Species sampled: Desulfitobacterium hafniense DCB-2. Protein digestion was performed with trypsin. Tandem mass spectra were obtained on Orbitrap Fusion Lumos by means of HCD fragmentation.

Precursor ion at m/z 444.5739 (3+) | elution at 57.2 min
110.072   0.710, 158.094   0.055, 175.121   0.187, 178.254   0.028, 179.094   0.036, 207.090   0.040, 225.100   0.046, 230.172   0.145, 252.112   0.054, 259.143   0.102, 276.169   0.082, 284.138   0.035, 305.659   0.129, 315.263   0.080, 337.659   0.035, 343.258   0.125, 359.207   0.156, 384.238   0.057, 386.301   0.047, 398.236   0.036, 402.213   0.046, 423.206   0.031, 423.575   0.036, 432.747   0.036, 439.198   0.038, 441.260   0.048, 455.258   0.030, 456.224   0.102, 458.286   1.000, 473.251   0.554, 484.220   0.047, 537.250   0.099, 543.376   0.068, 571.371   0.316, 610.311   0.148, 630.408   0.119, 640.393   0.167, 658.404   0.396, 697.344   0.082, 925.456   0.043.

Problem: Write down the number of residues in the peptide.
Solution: 9 amino acid residues.

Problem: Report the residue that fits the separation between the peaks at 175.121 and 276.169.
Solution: The difference is 101.048, which corresponds to threonine (T), residue mass 101.048.

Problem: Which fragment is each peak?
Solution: 175.121 y1 | 276.169 y2 | 423.206 y3 | 537.250 y4 | 337.659 y5++ | 343.258 b1 | 458.286 b2 | 571.371 b3 | 658.404 b4 | 398.236 b5++ | 455.258 b6++ | 158.094 y1-NH3 | 259.143 y2-NH3 | 359.207 y3-CH4SO | 473.251 y4-CH4SO | 610.311 y5-CH4SO | 305.659 y5-CH4SO++ | 697.344 y6-CH4SO | 925.456 y8-CH4SO | 640.393 b4-H2O | 315.263 a1 | 543.376 a3 | 630.408 a4 | 207.090 SH-H2O internal | 225.100 SH internal | 252.112 HN internal | 110.072 immonium H | 230.172 cleaved tag

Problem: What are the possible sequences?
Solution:
1. [TMT6plex]-IDLSHNM[Oxidation]TR: 99%

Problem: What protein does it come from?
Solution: Multifunctional fusion protein (msrA, B8FW60), residues 256 to 264.

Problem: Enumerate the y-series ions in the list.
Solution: y1, y2, y3, y4 and y5.